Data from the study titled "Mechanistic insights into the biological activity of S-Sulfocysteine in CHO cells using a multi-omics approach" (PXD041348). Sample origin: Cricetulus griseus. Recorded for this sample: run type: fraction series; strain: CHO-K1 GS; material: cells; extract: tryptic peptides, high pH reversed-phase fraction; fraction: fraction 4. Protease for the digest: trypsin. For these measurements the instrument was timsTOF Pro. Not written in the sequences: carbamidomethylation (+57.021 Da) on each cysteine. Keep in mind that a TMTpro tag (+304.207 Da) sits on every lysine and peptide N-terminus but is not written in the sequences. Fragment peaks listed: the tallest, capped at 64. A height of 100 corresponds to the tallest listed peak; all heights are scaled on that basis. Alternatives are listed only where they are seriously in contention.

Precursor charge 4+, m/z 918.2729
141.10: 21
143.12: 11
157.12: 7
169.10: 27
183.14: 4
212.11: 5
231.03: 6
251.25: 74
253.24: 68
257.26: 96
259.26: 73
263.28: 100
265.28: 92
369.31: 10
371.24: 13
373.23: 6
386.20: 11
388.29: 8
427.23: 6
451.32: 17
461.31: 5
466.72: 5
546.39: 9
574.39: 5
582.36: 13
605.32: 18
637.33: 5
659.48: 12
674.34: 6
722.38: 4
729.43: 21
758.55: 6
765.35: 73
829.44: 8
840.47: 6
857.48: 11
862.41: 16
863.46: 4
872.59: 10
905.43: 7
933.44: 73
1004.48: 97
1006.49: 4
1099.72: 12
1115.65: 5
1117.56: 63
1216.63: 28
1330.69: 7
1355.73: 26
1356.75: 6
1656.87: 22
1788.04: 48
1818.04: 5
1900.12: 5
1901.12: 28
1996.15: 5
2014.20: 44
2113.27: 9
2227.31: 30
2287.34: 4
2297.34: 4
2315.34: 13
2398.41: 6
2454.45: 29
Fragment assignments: y1 +K at 451.32, y2 +M at 582.36, y3 +F at 729.43, y4 +Q at 857.48, y9 at 1355.73, y10 +K at 1788.04, y11 +L at 1901.12, y12 +L at 2014.20, y13 +V at 2113.27, y14 +N at 2227.31, y17 +GGI at 2454.45, b3 +NGE at 605.32, b4 +C at 765.35, b5 +P at 862.41, b6 +A at 933.44, b7 +A at 1004.48, b8 +L at 1117.56, b9 +V at 1216.63, b11 +GG at 1330.69, b14 +INV at 1656.87, b17 +LLK at 2315.34, y4-17 at 840.47, b17-18 at 2297.34, a17 at 2287.34, int. PA-28 at 141.10, int. PA at 169.10, int. LK at 546.39, int. LLK at 659.48, int. VLLK at 758.55
Likeliest peptide: NGECPAALVGGINVLLKPNTSVQFMK (firm, 99%)
Elemental formula: C145[13C]21H276N36[15N]6O45S2
Precursor error: +1.6 ppm
Intensity explained: 53%
Bonds covered: 18 of 25
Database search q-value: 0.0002
Precursor neutral mass: 3669.062 Da